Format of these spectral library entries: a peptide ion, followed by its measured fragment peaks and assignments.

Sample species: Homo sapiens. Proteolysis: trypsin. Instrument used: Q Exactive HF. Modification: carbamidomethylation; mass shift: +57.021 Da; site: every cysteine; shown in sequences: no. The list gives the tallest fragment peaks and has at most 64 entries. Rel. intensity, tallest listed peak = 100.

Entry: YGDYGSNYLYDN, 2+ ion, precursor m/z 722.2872
119.049 = 3
120.081 = 7
129.102 = 8
130.065 = 8
130.086 = 5
133.043 = 11
133.061 = 35 <y1>
136.076 = 100 <imm Y>
141.066 = 2
147.113 = 7
159.091 = 5
175.119 = 6
181.097 = 5
185.056 = 7
187.072 = 2
187.144 = 6
197.165 = 6
199.071 = 3
201.123 = 6
213.050 = 10
216.098 = 2
221.092 = 6 <b2>
230.077 = 11 <y2-H2O>
231.061 = 23 <y2-NH3>
233.092 = 7
235.144 = 20
244.092 = 5
246.181 = 5
248.088 = 26 <y2>
249.160 = 13 <int. YL-CO>
251.102 = 11 <int. DY-CO>
262.085 = 5
263.139 = 5
277.154 = 7 <int. YL>
279.098 = 16 <int. DY>
290.081 = 9
336.119 = 13 <b3>
365.144 = 4 <int. SNY>
389.148 = 6
393.140 = 5 <y3-H2O>
411.151 = 7 <y3>
422.167 = 5 <int. YGSN>
437.147 = 7
460.242 = 3
462.160 = 2
463.232 = 4
506.334 = 6
540.209 = 6
550.232 = 4
585.232 = 4
635.374 = 2
649.305 = 5
694.249 = 4
740.252 = 4 <b7-NH3>
757.276 = 6 <b7>
795.408 = 13
826.345 = 4
875.319 = 4
894.476 = 8
902.335 = 2 <b8-H2O>
903.317 = 4 <b8-NH3>
920.344 = 5 <b8>
1023.519 = 6
1183.551 = 10
Conf.: 99%

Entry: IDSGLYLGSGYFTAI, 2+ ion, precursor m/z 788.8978
112.638 = 6
120.081 = 97 <imm F>
128.159 = 5
132.102 = 53 <y1>
136.076 = 100 <imm Y>
145.097 = 23 <int. TA-CO>
157.133 = 24
173.092 = 33 <int. TA>
175.119 = 6
201.124 = 15 <a2>
203.139 = 60 <y2>
221.092 = 6 <int. GY>
221.128 = 7 <int. FT-CO>
229.118 = 17 <b2>
231.113 = 25 <int. FT-H2O>
242.076 = 19 <int. DSG-H2O>
249.123 = 15 <int. FT>
249.160 = 15 <int. LY-CO>
258.123 = 7
258.145 = 42 <int. SGL>
260.087 = 26 <int. DSG>
268.165 = 5
277.155 = 27 <int. LY>
302.150 = 7
308.123 = 9 <int. SGY>
334.176 = 15 <int. GLY>
337.150 = 15
344.172 = 6
345.177 = 22 <a4>
345.218 = 6
355.161 = 17 <b4-H2O>
365.146 = 9 <int. GSGY>
373.172 = 55 <b4>
392.182 = 13
394.175 = 8
403.197 = 17
421.208 = 20 <int. SGLY>
437.181 = 6
441.234 = 7
450.236 = 6
451.254 = 5 <y4>
458.260 = 6 <a5>
460.218 = 7
484.219 = 7
486.255 = 18 <b5>
494.205 = 6
512.213 = 6
518.223 = 15
534.290 = 6
536.234 = 35
595.253 = 20
604.298 = 17
621.326 = 7 <a6>
623.279 = 6
631.307 = 17 <b6-H2O>
649.320 = 36 <b6>
706.340 = 9
708.332 = 9
762.404 = 6 <b7>
797.380 = 8 <y8-H2O>
880.419 = 6
945.468 = 8 <b10-H2O>
1108.527 = 6 <b11-H2O>
1126.537 = 5 <b11>
Conf.: 99%